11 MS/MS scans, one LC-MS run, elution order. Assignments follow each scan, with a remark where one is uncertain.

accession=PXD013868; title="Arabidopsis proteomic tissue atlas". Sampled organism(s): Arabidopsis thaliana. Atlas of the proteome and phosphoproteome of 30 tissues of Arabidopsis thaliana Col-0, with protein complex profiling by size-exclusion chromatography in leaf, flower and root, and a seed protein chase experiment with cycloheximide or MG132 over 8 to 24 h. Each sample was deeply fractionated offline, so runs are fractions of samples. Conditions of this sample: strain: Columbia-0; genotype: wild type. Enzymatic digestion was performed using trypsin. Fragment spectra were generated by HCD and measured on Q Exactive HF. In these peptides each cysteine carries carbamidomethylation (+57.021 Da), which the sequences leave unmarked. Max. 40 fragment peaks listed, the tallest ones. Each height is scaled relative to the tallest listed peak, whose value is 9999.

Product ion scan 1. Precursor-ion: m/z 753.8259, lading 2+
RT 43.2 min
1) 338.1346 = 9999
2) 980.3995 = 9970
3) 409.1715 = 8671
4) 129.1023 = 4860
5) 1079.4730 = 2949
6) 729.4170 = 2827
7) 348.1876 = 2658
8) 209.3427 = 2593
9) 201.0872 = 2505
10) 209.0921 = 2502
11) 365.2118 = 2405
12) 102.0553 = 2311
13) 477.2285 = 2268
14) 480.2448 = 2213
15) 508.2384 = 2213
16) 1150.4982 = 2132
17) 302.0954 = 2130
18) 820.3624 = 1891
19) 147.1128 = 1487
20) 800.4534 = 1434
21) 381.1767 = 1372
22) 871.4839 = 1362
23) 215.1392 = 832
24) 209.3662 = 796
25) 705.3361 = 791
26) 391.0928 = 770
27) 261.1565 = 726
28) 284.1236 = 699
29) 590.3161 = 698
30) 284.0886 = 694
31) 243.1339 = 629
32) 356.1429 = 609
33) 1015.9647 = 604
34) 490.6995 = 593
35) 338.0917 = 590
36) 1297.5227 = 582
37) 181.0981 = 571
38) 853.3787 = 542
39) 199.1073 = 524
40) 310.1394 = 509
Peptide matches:
  EPEAVCDDIESNK with an M+1 precursor (prob. 99%)
Calculated mass: 1504.6352 Da
Bond coverage: 10 of 12
Fragment matches: a1 at 102.0553, y1-H2O at 129.1023, y1 at 147.1128, a2 at 199.1073, EA internal at 201.0872, b2-H2O at 209.0921, IE-CO internal at 215.1392, IE internal at 243.1339, y2 at 261.1565, b3-H2O at 338.1346, y3 at 348.1876, b3 at 356.1429, CDD internal at 391.0928, b4-H2O at 409.1715, y4 at 477.2285, y8²⁺ at 490.6995, b5-H2O at 508.2384, y5 at 590.3161, y6 at 705.3361, y7 at 820.3624, y8 at 980.3995, y9 at 1079.4730, y10 at 1150.4982

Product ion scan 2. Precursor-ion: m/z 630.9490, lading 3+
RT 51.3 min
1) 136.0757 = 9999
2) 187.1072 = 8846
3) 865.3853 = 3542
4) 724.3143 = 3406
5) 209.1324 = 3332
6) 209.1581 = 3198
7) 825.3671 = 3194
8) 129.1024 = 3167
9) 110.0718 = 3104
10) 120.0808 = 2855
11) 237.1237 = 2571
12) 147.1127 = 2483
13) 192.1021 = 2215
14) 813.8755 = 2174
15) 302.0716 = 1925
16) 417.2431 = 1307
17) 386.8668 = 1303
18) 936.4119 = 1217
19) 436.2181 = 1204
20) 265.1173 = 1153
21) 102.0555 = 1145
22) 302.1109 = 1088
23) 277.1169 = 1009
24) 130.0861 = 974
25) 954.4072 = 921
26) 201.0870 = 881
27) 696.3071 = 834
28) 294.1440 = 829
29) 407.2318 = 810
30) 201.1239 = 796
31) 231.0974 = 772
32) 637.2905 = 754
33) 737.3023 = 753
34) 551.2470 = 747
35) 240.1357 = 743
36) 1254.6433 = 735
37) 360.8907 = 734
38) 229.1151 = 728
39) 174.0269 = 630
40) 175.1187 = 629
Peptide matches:
  KQWGDSYAETSDDLM(ox)K with an M+1 precursor (prob. 99%)
Calculated mass: 1888.8149 Da
Bond coverage: 8 of 15
Fragment matches: immonium E at 102.0555, b2-H2O²⁺ at 120.0808, y1-H2O at 129.1024, y1-NH3 at 130.0861, immonium Y at 136.0757, y1 at 147.1127, AE internal at 201.0870, ET internal at 231.0974, b2-NH3 at 240.1357, y2-NH3 at 277.1169, y2 at 294.1440, y3 at 407.2318, y5 at 637.2905, y6 at 724.3143, y7 at 825.3671, b7 at 865.3853, b8 at 936.4119, y8 at 954.4072

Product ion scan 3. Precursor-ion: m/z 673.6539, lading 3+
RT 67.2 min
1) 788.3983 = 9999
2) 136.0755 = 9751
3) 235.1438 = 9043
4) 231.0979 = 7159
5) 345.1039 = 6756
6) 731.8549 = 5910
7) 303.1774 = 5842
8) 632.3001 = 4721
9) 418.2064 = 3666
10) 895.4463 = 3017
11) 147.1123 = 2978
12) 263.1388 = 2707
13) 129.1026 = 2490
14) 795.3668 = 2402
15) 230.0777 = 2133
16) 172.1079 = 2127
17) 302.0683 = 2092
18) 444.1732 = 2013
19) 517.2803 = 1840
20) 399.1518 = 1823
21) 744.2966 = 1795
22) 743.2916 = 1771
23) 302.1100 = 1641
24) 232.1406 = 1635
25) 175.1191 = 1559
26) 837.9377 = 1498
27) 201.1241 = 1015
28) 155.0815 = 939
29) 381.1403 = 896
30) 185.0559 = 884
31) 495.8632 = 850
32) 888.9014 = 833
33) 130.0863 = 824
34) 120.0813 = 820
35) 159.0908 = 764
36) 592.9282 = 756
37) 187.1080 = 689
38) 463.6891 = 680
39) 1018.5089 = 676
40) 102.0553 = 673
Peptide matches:
  N(deam)NDVISEEVTERDEGALK (prob. 50%)
  NN(deam)DVISEEVTERDEGALK (prob. 40%)
Localization is not certain.
Fragment matches, taking the likeliest candidate: immonium E at 102.0553, y1-H2O at 129.1026, y1-NH3 at 130.0863, y1 at 147.1123, b2 at 230.0777, b3 at 345.1039, b4 at 444.1732, y13²⁺ at 731.8549, y14²⁺ at 788.3983, y15²⁺ at 837.9377, y16²⁺ at 895.4463, y9 at 1018.5089

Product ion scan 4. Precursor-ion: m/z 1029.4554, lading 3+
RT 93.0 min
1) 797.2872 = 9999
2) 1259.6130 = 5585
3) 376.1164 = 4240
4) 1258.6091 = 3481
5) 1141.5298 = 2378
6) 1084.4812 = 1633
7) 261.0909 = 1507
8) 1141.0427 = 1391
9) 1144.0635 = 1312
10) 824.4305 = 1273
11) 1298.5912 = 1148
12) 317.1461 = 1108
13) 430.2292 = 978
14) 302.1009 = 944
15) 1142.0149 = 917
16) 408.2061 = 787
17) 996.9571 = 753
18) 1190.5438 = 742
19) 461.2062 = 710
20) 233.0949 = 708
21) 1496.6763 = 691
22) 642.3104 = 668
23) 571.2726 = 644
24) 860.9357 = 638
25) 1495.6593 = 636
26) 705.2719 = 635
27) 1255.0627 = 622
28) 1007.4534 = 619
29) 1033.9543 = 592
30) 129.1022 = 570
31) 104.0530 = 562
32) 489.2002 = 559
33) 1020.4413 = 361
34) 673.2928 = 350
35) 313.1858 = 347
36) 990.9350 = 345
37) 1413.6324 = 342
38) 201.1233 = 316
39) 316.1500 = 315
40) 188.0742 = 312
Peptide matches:
  MEDLSEVITSAEFHPTHCNMLAYSSSK with an M+2 precursor (prob. 90%)
Calculated mass: 3083.3675 Da
Bond coverage: 12 of 26
Fragment matches: immonium M at 104.0530, y1-H2O at 129.1022, a2 at 233.0949, b2 at 261.0909, DLS internal at 316.1500, b3 at 376.1164, y4 at 408.2061, a4 at 461.2062, b4 at 489.2002, y5 at 571.2726, y6 at 642.3104, b6 at 705.2719, y18²⁺ at 1033.9543, y19²⁺ at 1084.4812, y20²⁺ at 1141.0427, y21²⁺ at 1190.5438, y22²⁺ at 1255.0627, y23²⁺ at 1298.5912, y13 at 1495.6593

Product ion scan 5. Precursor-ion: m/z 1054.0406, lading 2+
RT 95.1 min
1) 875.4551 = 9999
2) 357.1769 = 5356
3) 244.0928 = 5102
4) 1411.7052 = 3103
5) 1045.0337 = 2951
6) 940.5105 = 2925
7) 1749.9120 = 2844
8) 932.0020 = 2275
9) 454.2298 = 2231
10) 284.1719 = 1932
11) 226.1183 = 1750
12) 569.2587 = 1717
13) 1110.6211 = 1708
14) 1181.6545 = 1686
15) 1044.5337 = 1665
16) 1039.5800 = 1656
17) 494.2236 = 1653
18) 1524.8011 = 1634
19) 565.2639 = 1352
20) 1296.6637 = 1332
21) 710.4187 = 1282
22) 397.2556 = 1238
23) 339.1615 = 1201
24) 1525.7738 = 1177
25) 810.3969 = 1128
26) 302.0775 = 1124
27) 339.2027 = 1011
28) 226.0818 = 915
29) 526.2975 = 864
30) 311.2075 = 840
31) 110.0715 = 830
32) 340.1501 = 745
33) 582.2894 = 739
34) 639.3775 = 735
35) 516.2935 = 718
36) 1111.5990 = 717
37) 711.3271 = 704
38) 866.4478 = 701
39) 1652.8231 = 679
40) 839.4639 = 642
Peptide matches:
  QDLPGALDDAAVTEALELHK with an M+1 precursor (prob. 99%)
Calculated mass: 2105.0641 Da
Bond coverage: 16 of 19
Protein match: ADP-ribosylation factor 3 (ARF3, P40940)
Location: 128-147
Species: Arabidopsis thaliana
Fragment matches: immonium H at 110.0715, b2-H2O at 226.0818, PGA internal at 226.1183, b2 at 244.0928, y2 at 284.1719, LPGA internal at 339.2027, b3-NH3 at 340.1501, b3 at 357.1769, y3 at 397.2556, b4 at 454.2298, b5-NH3 at 494.2236, y4 at 526.2975, b6-NH3 at 565.2639, PGALDD internal at 569.2587, b6 at 582.2894, y5 at 639.3775, y6 at 710.4187, b8 at 810.3969, y7 at 839.4639, y17-H2O²⁺ at 866.4478, y17²⁺ at 875.4551, y18²⁺ at 932.0020, y8 at 940.5105, y9 at 1039.5800, precursor-H2O²⁺ at 1044.5337, precursor-NH3²⁺ at 1045.0337, y10 at 1110.6211, y11 at 1181.6545, y13 at 1411.7052, y14 at 1524.8011, y17 at 1749.9120

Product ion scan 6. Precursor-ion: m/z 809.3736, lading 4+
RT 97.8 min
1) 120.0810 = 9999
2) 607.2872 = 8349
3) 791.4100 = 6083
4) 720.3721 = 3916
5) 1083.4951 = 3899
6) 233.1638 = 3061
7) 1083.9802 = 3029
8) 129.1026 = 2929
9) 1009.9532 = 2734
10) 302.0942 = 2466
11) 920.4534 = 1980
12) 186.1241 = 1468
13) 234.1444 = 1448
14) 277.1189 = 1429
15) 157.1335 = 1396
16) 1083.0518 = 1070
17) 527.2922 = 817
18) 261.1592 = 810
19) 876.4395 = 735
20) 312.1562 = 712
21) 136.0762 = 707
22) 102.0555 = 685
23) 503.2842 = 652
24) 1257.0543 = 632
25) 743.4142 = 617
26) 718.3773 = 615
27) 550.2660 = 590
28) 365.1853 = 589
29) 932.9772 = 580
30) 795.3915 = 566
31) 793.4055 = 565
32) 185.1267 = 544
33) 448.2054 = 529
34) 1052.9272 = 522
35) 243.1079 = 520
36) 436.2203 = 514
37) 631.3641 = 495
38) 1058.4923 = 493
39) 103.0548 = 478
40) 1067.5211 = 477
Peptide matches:
  GKPVDFVLCIGDDRSDEDM(ox)FEAIGNAMSK with an M+2 precursor (prob. 90%)
Calculated mass: 3231.4523 Da
Bond coverage: 12 of 28
Protein match: Probable alpha,alpha-trehalose-phosphate synthase [UDP-forming] 7 (TPS7, Q9LMI0)
Location: 767-795
Species: Arabidopsis thaliana
Fragment matches: immonium E at 102.0555, immonium F at 120.0810, y1-H2O at 129.1026, AI-CO internal at 157.1335, AI internal at 185.1267, b2 at 186.1241, y2 at 234.1444, GNA internal at 243.1079, FE internal at 277.1189, PVD internal at 312.1562, y3 at 365.1853, y4 at 436.2203, y5 at 550.2660, y6 at 607.2872, y7 at 720.3721, b7 at 743.4142, y8 at 791.4100, y9 at 920.4534, b18²⁺ at 1009.9532, y10 at 1067.5211, b22²⁺ at 1257.0543

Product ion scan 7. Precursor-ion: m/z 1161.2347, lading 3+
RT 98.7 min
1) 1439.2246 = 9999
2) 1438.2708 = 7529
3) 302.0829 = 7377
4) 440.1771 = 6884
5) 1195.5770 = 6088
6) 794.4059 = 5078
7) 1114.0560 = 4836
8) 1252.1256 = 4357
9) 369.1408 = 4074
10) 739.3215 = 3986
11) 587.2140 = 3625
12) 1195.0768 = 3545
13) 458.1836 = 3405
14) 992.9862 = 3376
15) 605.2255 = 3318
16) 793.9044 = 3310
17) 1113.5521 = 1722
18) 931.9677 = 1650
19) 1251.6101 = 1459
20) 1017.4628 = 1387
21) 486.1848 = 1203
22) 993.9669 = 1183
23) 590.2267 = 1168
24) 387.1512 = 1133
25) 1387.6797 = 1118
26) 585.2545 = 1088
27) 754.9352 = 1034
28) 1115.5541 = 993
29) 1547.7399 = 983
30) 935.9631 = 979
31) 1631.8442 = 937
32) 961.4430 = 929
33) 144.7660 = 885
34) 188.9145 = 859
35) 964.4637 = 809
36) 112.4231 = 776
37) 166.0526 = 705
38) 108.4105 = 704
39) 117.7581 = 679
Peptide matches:
  EEQAM(ox)PYLLYLQGGPGFEGPRPSEASGWIQR with an M+2 precursor (prob. 85%)
Calculated mass: 3478.6616 Da
Bond coverage: 9 of 30
Fragment matches: b3-H2O at 369.1408, b3 at 387.1512, b4-H2O at 440.1771, b4 at 458.1836, b5-H2O at 587.2140, b5 at 605.2255, y17²⁺ at 935.9631, y18²⁺ at 964.4637, y19²⁺ at 992.9862, y21²⁺ at 1113.5521, y21²⁺ 13C at 1114.0560, y22²⁺ at 1195.0768, y22²⁺ 13C at 1195.5770, y23²⁺ at 1251.6101

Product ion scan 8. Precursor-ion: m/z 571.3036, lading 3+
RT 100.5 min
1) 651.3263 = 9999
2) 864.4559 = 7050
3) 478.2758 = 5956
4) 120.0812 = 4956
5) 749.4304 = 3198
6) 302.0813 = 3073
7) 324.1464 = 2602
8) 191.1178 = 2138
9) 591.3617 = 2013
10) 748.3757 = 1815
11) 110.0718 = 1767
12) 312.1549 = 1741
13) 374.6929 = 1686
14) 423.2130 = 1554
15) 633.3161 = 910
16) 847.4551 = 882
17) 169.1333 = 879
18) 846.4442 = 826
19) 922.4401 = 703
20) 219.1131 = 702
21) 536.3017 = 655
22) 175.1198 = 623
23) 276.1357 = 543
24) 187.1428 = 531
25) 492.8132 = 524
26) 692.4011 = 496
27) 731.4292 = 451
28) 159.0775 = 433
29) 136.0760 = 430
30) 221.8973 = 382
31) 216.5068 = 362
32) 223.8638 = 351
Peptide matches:
  HWVLDPVDGTLGFVR with an M+1 precursor (prob. 99%)
Calculated mass: 1709.8889 Da
Bond coverage: 11 of 14
Fragment matches: immonium H at 110.0718, immonium F at 120.0812, GT internal at 159.0775, y1 at 175.1198, DPV internal at 312.1549, b2 at 324.1464, b6²⁺ at 374.6929, b3 at 423.2130, y4 at 478.2758, b4 at 536.3017, y5 at 591.3617, b5-H2O at 633.3161, b5 at 651.3263, y6 at 692.4011, y7-H2O at 731.4292, b6 at 748.3757, y7 at 749.4304, y8-H2O at 846.4442, b7 at 847.4551, y8 at 864.4559

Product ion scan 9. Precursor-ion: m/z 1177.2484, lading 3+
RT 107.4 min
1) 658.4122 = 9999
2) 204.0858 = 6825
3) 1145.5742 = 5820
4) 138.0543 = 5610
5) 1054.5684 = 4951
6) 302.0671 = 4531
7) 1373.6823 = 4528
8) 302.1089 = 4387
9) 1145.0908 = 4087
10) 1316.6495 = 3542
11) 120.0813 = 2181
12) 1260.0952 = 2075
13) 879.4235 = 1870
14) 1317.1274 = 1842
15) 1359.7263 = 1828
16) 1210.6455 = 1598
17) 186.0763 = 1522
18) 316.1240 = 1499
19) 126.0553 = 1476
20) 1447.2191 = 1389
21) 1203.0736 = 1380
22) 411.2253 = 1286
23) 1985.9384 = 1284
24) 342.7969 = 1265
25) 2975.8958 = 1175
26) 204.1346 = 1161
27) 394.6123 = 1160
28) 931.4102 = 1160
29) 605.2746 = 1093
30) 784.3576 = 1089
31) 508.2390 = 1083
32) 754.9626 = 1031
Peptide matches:
  AETSFTFILDDPAGN(deam)SFIENPHAPSPDPSLTIK (prob. 40%)
  AETSFTFILDDPAGNSFIEN(deam)PHAPSPDPSLTIK (prob. 35%)
  AETSFTFILDDPAGNSFIENPHAPSPDPSLTIK with an M+1 precursor (prob. 10%)
The 1 Da shift has two readings: isotope or deamidation.
Fragment matches, taking the likeliest candidate: immonium F at 120.0813, y6 at 658.4122, b7 at 784.3576, b8-H2O at 879.4235, y10 at 1054.5684, y22²⁺ at 1145.5742, y25²⁺ at 1317.1274, y13 at 1359.7263, y26²⁺ at 1373.6823, y27²⁺ at 1447.2191

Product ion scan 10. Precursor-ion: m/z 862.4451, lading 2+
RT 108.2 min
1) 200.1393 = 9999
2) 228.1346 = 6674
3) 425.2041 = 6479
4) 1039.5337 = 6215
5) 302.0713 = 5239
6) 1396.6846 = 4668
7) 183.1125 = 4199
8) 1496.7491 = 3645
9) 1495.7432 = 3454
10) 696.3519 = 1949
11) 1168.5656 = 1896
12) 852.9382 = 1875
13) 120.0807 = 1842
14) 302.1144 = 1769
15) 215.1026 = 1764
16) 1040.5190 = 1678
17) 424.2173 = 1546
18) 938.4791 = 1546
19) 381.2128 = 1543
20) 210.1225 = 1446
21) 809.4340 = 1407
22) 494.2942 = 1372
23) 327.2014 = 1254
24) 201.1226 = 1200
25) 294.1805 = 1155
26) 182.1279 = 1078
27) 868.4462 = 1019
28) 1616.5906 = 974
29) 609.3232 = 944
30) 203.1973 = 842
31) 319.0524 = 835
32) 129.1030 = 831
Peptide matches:
  QVVDLETELSDLSFK with an M+1 precursor (prob. 99%)
Calculated mass: 1721.8723 Da
Bond coverage: 11 of 14
Fragment matches: immonium F at 120.0807, y1-H2O at 129.1030, LS-H2O internal at 183.1125, a2 at 200.1393, LS internal at 201.1226, b2-H2O at 210.1225, VD internal at 215.1026, b2 at 228.1346, y2 at 294.1805, b3 at 327.2014, y3 at 381.2128, b4-H2O at 424.2173, b4-NH3 at 425.2041, y4 at 494.2942, y5 at 609.3232, y6 at 696.3519, y7 at 809.4340, precursor-H2O²⁺ at 852.9382, y8 at 938.4791, y9 at 1039.5337, y10 at 1168.5656, y12 at 1396.6846, y13 at 1495.7432, y13 13C at 1496.7491

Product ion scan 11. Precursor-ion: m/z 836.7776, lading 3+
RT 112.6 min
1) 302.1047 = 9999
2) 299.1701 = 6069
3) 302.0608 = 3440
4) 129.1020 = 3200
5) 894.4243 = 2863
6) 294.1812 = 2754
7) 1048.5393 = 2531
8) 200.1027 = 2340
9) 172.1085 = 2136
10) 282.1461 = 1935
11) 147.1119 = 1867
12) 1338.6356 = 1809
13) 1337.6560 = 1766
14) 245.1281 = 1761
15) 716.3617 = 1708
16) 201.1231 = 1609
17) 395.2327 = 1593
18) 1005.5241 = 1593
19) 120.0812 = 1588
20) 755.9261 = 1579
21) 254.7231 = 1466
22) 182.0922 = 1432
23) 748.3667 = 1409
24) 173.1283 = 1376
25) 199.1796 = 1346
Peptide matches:
  QAVLSSTLGSLIWEKPTWTDFK with an M+1 precursor (prob. 90%)
Calculated mass: 2506.3108 Da
Bond coverage: 7 of 21
Fragment matches: immonium F at 120.0812, y1-H2O at 129.1020, y1 at 147.1119, a2 at 172.1085, LS-CO internal at 173.1283, b2-H2O at 182.0922, b2 at 200.1027, LS internal at 201.1231, b3-NH3 at 282.1461, y2 at 294.1812, b3 at 299.1701, b4-NH3 at 395.2327, y7 at 894.4243, y18²⁺ at 1048.5393, y10 at 1337.6560